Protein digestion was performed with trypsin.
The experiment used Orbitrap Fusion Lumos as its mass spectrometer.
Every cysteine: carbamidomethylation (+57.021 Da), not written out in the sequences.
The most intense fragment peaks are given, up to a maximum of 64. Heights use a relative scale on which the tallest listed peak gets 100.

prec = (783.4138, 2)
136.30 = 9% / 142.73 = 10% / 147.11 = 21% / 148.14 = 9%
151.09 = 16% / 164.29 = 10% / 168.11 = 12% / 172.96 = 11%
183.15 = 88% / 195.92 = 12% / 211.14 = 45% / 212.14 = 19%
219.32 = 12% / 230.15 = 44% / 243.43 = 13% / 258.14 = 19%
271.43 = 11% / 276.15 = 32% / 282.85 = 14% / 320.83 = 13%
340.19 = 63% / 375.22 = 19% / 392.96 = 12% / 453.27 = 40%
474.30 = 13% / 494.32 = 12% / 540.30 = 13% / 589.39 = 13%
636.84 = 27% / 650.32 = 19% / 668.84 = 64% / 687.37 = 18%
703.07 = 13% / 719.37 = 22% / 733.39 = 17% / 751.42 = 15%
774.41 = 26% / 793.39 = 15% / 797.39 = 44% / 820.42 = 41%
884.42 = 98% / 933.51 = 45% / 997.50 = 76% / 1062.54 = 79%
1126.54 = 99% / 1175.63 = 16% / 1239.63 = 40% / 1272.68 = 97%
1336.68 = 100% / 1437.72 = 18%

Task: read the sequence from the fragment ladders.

The precursor appears at m/z 783.4138 with charge 2+; its neutral mass is 1564.813 Da.

Beginning at water plus a proton (19.018), read the y ions from the C-terminus:
y1 147.11: +128.09 = K
y2 276.15: +129.04 = E
y3 375.22: +99.07 = V
y5 650.32: +275.10 = a gap that could be M(+15.99) + Q
y6 797.39: +147.07 = F
y7 884.42: +87.03 = S
y8 997.50: +113.08 = L/I
y9 1126.54: +129.04 = E
y10 1239.63: +113.09 = L/I
y11 1336.68: +97.05 = P
y12 1437.72: +101.04 = T
Interval from the last y ion to the full peptide (MH+): 128.10 = K

What the steps support is KTPLELSF[275.10]VEK; they leave the rest open. L is written for L/I.

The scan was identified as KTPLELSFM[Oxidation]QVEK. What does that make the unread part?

Gap 275.10 -> M[Oxidation]Q (275.094)
The whole peptide comes to 1564.817 Da, against 1564.813 measured.

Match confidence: confident, 99%
Ion assignments:
* 147.11 = y1+
* 183.15 = int(PL-CO)
* 211.14 = int(PL)
* 212.14 = b2-H2O+
* 230.15 = b2+
* 258.14 = y2-H2O+
* 276.15 = y2+
* 340.19 = int(PLE)
* 375.22 = y3+
* 453.27 = int(PLEL)
* 636.84 = y11-CH4SO++
* 650.32 = y5+
* 668.84 = y11++
* 687.37 = y12-CH4SO++
* 719.37 = y12++
* 733.39 = y6-CH4SO+
* 751.42 = precursor-CH4SO++
* 774.41 = precursor-H2O++
* 797.39 = y6+
* 820.42 = y7-CH4SO+
* 884.42 = y7+
* 933.51 = y8-CH4SO+
* 997.50 = y8+
* 1062.54 = y9-CH4SO+
* 1126.54 = y9+
* 1175.63 = y10-CH4SO+
* 1239.63 = y10+
* 1272.68 = y11-CH4SO+
* 1336.68 = y11+
* 1437.72 = y12+